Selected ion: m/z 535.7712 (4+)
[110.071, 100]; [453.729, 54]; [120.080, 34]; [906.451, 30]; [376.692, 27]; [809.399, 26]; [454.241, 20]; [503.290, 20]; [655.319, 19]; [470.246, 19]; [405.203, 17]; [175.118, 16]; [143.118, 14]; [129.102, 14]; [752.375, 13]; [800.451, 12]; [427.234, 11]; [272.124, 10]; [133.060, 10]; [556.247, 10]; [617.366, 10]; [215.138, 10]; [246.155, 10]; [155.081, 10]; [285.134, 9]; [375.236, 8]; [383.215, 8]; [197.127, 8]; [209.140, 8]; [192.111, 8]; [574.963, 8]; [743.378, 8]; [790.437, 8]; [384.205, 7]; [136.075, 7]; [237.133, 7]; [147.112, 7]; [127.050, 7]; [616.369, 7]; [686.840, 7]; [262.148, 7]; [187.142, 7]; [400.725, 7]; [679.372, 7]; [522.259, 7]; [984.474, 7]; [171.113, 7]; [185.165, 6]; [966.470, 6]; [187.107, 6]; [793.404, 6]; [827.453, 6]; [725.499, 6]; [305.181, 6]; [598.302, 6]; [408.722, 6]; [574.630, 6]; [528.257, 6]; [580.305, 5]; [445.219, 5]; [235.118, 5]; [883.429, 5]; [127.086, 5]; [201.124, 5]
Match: GDVFHVLDTLHPGPGQSHAR [99%]
Mods: none
Chemical formula: C94H142N30O28
Calculated mass: 2139.0610 Da
Share of listed intensity explained: 70%
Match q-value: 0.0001
Protein match: Tight junction protein ZO-3 (TJP3, O95049)
Precursor neutral mass: 2139.056 Da
Order taken from the database: G1-V3
Identified fragments:
* 110.071 = imm(H)
* 120.080 = imm(F)
* 127.086 = internal-PG-28
* 155.081 = internal-PG
* 175.118 = y1
* 187.142 = internal-TL-28
* 192.111 = y3^2+
* 197.127 = internal-TL-18
* 209.140 = internal-HV-28
* 215.138 = internal-TL
* 235.118 = internal-HP
* 237.133 = internal-HV
* 246.155 = y2
* 272.124 = b3
* 285.134 = internal-FH
* 376.692 = y7^2+
* 383.215 = y3
* 384.205 = internal-VFH
* 405.203 = y8^2+
* 445.219 = y9-17^2+
* 453.729 = y9^2+
* 470.246 = y4
* 522.259 = y10^2+
* 528.257 = a5
* 556.247 = b5
* 574.630 = y16^3+
* 574.963 = y16^3+ iso1
* 598.302 = y5
* 655.319 = b6
* 686.840 = y13^2+
* 743.378 = b14^2+
* 752.375 = y7
* 809.399 = y8
* 883.429 = b8
* 906.451 = y9
* 966.470 = b9-18
* 984.474 = b9

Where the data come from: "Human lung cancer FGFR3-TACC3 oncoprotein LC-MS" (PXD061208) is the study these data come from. Sampled organism(s): Homo sapiens. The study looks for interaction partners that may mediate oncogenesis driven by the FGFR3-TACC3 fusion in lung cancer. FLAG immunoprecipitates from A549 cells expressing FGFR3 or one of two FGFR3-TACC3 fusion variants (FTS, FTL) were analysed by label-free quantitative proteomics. Peptides were produced with trypsin as the protease. Fragmentation by HCD; spectra measured on Orbitrap Exploris 480.